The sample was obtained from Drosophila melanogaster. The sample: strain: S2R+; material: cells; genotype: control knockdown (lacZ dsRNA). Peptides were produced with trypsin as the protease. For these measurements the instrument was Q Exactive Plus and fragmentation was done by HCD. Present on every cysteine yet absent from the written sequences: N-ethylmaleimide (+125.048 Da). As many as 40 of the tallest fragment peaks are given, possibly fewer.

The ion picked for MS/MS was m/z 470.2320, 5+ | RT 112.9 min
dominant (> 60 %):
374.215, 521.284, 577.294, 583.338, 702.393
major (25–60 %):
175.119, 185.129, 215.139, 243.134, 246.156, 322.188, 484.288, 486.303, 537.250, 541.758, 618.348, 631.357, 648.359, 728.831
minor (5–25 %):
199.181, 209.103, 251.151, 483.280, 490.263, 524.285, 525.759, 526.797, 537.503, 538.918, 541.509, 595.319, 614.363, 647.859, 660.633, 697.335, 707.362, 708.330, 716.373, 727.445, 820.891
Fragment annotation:
175.119  y1
246.156  y2
374.215  y3
521.284  y4
707.362  y5
537.250  y8(2+)
185.129  b2
820.891  b14(2+)
322.188  internal-LAH
Best candidate: AILAHIYHHAM[+15.9949]HDNWFQAR
Certainty: 90%
Mods: oxidation on M11
Elemental formula: C107H151N33O26S
Mass error: +0.3 ppm
Matched intensity: 31%
Bonds covered: 7 of 18
Taxon: Drosophila melanogaster
Stretches of unproven order: A1-I2, L3-M11, H12-N14